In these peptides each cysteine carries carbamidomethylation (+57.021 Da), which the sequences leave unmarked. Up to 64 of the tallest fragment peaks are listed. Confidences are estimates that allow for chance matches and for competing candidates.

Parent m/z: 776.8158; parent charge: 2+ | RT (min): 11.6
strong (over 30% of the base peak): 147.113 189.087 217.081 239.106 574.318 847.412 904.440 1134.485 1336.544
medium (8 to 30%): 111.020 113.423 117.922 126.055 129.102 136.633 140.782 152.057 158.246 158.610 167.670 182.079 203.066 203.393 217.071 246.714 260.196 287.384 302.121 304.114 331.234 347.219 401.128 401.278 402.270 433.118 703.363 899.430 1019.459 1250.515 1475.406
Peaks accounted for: 147.113 [y(1) +K]; 260.196 [y(2) +I]; 331.234 [y(3) +A]; 402.270 [y(4) +A]; 574.318 [y(6) +GD]; 703.363 [y(7) +E]; 847.412 [y(9) +GS]; 904.440 [y(10) +G]; 1019.459 [y(11) +D]; 1134.485 [y(12) +D]; 1336.544 [y(14) +SD]; 217.081 [b(2) +SE]; 304.114 [b(3) +S]; 129.102 [y(1)-H2O]; 401.128 [b(4)-H2O]; 189.087 [a(2)]; 203.066 [internal SD]; 433.118 [internal SDDD]
Rank 1: SESDDDGGSEGDAAIK (almost certain, 99%)
Elemental formula: C59H93N17O32 | Share of listed intensity explained: 62% | Bond coverage: 12 of 15 | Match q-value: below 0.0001

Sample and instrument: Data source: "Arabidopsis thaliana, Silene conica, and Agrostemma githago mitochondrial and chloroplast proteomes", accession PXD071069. Proteins were proteolysed with trypsin. How were the spectra acquired? On Q Exactive HF, using HCD.